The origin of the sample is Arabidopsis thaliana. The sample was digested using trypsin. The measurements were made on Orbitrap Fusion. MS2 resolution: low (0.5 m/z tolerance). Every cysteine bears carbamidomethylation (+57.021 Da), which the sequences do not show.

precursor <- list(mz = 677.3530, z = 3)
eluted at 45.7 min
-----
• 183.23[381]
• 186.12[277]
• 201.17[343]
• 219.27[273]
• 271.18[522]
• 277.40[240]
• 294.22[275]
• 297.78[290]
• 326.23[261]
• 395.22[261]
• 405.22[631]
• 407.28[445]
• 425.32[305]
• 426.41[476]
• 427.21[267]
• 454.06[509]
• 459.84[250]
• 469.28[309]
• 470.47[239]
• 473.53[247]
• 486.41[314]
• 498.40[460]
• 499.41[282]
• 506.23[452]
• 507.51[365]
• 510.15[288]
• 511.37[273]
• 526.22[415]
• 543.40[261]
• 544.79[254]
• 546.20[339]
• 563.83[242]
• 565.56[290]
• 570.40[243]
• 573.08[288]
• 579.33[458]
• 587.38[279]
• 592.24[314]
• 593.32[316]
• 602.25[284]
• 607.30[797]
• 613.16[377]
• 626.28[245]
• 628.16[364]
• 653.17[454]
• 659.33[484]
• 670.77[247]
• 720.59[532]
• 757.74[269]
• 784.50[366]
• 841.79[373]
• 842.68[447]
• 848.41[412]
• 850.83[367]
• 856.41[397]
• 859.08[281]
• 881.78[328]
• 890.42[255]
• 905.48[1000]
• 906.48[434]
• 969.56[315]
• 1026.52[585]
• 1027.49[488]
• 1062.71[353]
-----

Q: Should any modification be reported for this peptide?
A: Reportable modification: yes; oxidation on M20.

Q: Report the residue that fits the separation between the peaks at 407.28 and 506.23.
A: gap=98.95; residue=valine (V); residue mass=99.07

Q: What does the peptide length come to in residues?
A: Length: 21 residues.

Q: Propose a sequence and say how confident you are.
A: AGDPITADDLGVGGALTVLM[Oxidation]K (confidence 99%)

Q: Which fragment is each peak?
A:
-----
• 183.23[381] n/a
• 186.12[277] n/a
• 201.17[343] n/a
• 219.27[273] n/a
• 271.18[522] n/a
• 277.40[240] n/a
• 294.22[275] y2
• 297.78[290] n/a
• 326.23[261] n/a
• 395.22[261] n/a
• 405.22[631] n/a
• 407.28[445] y3
• 425.32[305] n/a
• 426.41[476] n/a
• 427.21[267] n/a
• 454.06[509] b5
• 459.84[250] n/a
• 469.28[309] n/a
• 470.47[239] n/a
• 473.53[247] n/a
• 486.41[314] n/a
• 498.40[460] n/a
• 499.41[282] n/a
• 506.23[452] y4
• 507.51[365] n/a
• 510.15[288] n/a
• 511.37[273] n/a
• 526.22[415] n/a
• 543.40[261] n/a
• 544.79[254] n/a
• 546.20[339] n/a
• 563.83[242] n/a
• 565.56[290] n/a
• 570.40[243] n/a
• 573.08[288] n/a
• 579.33[458] n/a
• 587.38[279] n/a
• 592.24[314] b13++
• 593.32[316] n/a
• 602.25[284] n/a
• 607.30[797] y5
• 613.16[377] n/a
• 626.28[245] b7
• 628.16[364] n/a
• 653.17[454] n/a
• 659.33[484] n/a
• 670.77[247] n/a
• 720.59[532] y6
• 757.74[269] n/a
• 784.50[366] n/a
• 841.79[373] n/a
• 842.68[447] n/a
• 848.41[412] y8
• 850.83[367] n/a
• 856.41[397] b9
• 859.08[281] n/a
• 881.78[328] n/a
• 890.42[255] n/a
• 905.48[1000] y9
• 906.48[434] y9 iso1
• 969.56[315] b10
• 1026.52[585] b11
• 1027.49[488] n/a
• 1062.71[353] n/a
-----

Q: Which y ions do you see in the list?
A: y2, y3, y4, y5, y6, y8 and y9.

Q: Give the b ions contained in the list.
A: b5, b7, b9, b10, b11 and b13.